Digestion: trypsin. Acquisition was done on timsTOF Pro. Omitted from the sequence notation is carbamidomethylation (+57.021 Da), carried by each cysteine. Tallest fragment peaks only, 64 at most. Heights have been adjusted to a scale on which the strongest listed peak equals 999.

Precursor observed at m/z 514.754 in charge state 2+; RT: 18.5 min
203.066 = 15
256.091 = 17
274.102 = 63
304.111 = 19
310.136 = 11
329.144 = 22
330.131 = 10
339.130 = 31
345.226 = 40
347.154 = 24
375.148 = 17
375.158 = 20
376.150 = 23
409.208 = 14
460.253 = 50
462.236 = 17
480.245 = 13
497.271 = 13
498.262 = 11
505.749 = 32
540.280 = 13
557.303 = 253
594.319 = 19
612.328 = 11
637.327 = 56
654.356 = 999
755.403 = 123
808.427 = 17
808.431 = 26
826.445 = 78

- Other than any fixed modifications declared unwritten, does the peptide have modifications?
  No.

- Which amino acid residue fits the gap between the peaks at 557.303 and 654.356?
  Difference 97.053, in line with proline (P) (residue mass 97.053).

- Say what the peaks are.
  345.226 -> y3, 460.253 -> y4, 557.303 -> y5, 654.356 -> y6, 755.403 -> y7, 826.445 -> y8, 203.066 -> b2, 274.102 -> b3, 375.148 -> b4, 540.280 -> y5-17, 637.327 -> y6-17, 808.431 -> y8-18, 462.236 -> y9-18^2, 256.091 -> b3-18, 347.154 -> a4, 505.749 -> precursor-18^2, 409.208 -> int PPDV, 480.245 -> int PPDVA

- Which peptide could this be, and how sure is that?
  1. SDATPPDVAR	99%